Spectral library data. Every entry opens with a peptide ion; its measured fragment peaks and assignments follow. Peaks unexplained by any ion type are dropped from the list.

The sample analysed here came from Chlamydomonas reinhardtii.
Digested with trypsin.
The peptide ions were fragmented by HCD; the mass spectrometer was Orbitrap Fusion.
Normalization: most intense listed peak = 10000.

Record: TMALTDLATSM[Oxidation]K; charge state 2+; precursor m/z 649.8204
(147.113 2121) [y1]
(205.100 10000) [a2]
(233.095 4454) [b2]
(294.148 1411) [y2]
(304.132 8610) [b3]
(317.182 2167) [y3-CH4SO]
(482.228 2067) [y4]
(553.266 2694) [y5]
(666.349 1683) [y6]
(717.379 1974) [y7-CH4SO]
(781.375 2173) [y7]
(818.424 3839) [y8-CH4SO]
(882.424 4928) [y8]
(995.507 4191) [y9]
(1002.550 1778) [y10-CH4SO]
(1066.544 6368) [y10]
Reliability: 99%

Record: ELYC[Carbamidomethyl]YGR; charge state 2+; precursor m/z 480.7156
(102.055 147) [a1]
(133.043 1130) [immonium C(cam)]
(136.076 8804) [immonium Y]
(158.092 301) [y1-NH3]
(175.119 1109) [y1]
(215.114 310) [y2-NH3]
(215.139 5942) [a2]
(225.123 795) [b2-H2O]
(232.140 3220) [y2]
(243.134 812) [b2]
(269.607 177) [y4-NH3 2+]
(278.120 818) [y4 2+]
(296.106 1161) [internal-YC[Carbamidomethyl]-CO]
(324.101 1227) [internal-YC[Carbamidomethyl]]
(359.652 1859) [y5 2+]
(378.177 568) [y3-NH3]
(381.122 136) [internal-C[Carbamidomethyl]YG]
(388.186 303) [b3-H2O]
(395.203 5498) [y3]
(537.223 136) [y4-H2O]
(538.208 835) [y4-NH3]
(548.218 158) [b4-H2O]
(555.234 10000) [y4]
(701.272 235) [y5-NH3]
(718.297 9570) [y5]
(831.381 388) [y6]
Reliability: 99%

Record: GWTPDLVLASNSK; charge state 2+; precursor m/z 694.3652
(147.113 1418) [y1]
(244.108 5892) [b2]
(345.155 2050) [b3]
(506.256 3388) [y5]
(522.289 1689) [y10 2+]
(563.809 2665) [y11-H2O 2+]
(619.340 2739) [y6]
(718.411 1828) [y7]
(831.492 1555) [y8]
(946.522 1434) [y9]
(1043.572 10000) [y10]
Reliability: 99%